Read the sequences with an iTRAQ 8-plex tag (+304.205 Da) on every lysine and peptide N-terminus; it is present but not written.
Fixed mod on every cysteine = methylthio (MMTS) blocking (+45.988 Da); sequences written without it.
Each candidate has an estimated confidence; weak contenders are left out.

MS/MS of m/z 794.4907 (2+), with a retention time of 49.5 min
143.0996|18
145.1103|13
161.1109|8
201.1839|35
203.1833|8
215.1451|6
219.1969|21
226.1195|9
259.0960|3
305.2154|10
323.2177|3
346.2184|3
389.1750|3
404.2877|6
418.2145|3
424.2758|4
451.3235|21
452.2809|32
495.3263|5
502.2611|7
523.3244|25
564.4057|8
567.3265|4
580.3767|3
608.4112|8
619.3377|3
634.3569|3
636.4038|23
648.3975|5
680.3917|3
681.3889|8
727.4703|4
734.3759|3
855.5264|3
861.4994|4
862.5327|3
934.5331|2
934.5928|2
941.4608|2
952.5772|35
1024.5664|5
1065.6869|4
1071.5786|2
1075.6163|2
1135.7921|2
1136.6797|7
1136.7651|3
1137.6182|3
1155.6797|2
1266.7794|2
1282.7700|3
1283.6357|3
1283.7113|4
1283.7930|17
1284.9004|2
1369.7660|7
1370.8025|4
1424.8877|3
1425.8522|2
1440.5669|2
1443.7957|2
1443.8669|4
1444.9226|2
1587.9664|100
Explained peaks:
451.3235,y1
564.4057,y2
727.4703,y3
855.5264,y4
952.5772,y5
1136.6797,y7
452.2809,b1
523.3244,b2
636.4038,b3
861.4994,b5
1024.5664,b6
495.3263,a2
608.4112,a3
1587.9664,prec
305.2154,whole tag
Candidates:
1. FALPQYLK (prob. 99%)
Matched intensity: 52%
Source protein: Alpha-S2-casein (CSN1S2, P02663)
Protein positions: 189-196
Observed mass: 1586.967 Da
Residues whose order the peaks leave open: none

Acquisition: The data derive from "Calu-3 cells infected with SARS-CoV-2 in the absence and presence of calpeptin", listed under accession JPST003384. Sample organism: Homo sapiens. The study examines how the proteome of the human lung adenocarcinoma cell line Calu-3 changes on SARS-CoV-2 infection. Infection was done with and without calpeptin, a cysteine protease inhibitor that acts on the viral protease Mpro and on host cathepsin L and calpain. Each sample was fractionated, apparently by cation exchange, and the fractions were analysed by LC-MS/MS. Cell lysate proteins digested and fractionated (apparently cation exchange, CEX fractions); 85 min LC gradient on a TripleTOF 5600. Conditions of this sample: strain: Calu-3; material: cells. The protease used was trypsin. The peptides were measured on TripleTOF 5600.